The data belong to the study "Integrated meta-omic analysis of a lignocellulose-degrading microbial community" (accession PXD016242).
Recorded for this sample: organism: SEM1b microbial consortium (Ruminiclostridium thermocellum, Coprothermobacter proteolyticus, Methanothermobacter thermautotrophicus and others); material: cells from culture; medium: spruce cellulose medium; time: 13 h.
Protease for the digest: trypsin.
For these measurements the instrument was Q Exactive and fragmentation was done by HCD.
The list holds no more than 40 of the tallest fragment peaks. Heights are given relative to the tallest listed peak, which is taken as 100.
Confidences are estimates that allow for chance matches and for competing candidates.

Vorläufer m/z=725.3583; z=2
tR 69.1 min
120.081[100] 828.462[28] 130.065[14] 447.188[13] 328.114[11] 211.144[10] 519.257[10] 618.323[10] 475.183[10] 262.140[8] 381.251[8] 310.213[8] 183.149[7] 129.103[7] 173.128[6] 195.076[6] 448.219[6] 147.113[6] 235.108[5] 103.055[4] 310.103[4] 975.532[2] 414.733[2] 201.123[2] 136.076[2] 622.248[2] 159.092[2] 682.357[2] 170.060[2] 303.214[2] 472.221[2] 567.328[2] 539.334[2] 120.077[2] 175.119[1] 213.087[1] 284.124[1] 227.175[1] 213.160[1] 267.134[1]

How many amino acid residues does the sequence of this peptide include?
12 residues.

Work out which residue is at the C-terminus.
It is lysine (K).

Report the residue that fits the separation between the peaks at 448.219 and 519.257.
Difference 71.038, in line with alanine (A) (residue mass 71.037).

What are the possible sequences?
[Gln->pyro-Glu]-QTDFFPIVAWDK
Confidence: 99%

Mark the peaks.
147.11 y1; 262.14 y2; 448.22 y3; 519.26 y4; 618.32 y5; 828.46 y7; 414.73 y7++; 975.53 y8; 213.09 b2; 328.11 b3; 475.18 b4; 622.25 b5; 129.10 y1-H2O; 195.08 b2-H2O; 310.10 b3-H2O; 447.19 a4; 183.15 int. PI-CO; 211.14 int. PI; 213.16 int. IV; 310.21 int. PIV; 381.25 int. PIVA; 472.22 int. VAWD; 567.33 int. PIVAW; 682.36 int. PIVAWD; 120.08 Imm-F; 159.09 Imm-W

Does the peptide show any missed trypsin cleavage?
No, none.

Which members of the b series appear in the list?
b2, b3, b4 and b5.